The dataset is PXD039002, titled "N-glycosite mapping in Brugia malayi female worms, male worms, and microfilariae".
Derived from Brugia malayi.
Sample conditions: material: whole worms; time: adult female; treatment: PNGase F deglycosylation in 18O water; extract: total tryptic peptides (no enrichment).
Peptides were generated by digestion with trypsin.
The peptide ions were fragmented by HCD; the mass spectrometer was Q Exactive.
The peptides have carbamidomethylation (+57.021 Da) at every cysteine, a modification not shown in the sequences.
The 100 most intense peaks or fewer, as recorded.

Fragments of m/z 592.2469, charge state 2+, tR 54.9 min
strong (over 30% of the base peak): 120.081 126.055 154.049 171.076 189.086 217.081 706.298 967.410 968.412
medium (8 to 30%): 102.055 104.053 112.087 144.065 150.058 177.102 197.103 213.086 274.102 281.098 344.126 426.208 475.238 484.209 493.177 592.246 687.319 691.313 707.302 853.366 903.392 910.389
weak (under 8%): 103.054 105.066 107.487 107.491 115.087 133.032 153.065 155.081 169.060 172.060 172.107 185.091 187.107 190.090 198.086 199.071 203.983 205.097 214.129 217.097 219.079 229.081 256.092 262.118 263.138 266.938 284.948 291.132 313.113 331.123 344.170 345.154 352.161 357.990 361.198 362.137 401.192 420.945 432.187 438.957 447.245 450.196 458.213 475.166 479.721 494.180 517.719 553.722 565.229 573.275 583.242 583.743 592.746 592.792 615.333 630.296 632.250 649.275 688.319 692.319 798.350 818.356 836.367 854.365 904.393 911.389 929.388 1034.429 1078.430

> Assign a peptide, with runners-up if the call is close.
#1 SEGGFGRPDMM 99%

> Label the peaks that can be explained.
102.055	imm(E)
104.053	imm(M)
112.087	imm(R-NH3)
120.081	imm(F)
150.058	y1
177.102	internal-GF-CO
185.091	internal-PD-CO
189.086	a2
190.090	a2 isotope
199.071	b2-H2O
205.097	internal-GF
213.086	internal-PD
214.129	internal-GR
217.081	b2
256.092	b3-H2O
262.118	internal-GGF
274.102	b3
281.098	y2
313.113	b4-H2O
331.123	b4
344.126	internal-PDM
361.198	internal-FGR
426.208	internal-GRPD
475.166	y4-H2O
484.209	y9++
493.177	y4
494.180	y4 isotope
517.719	b10++
583.242	parent-H2O++
583.743	parent-H2O++ isotope
592.246	parent++
592.746	parent++ isotope
632.250	y5-NH3
649.275	y5
691.313	b7
692.319	b7 isotope
706.298	y6
707.302	y6 isotope
853.366	y7
854.365	y7 isotope
903.392	b9
904.393	b9 isotope
910.389	y8
911.389	y8 isotope
967.410	y9
968.412	y9 isotope
1034.429	b10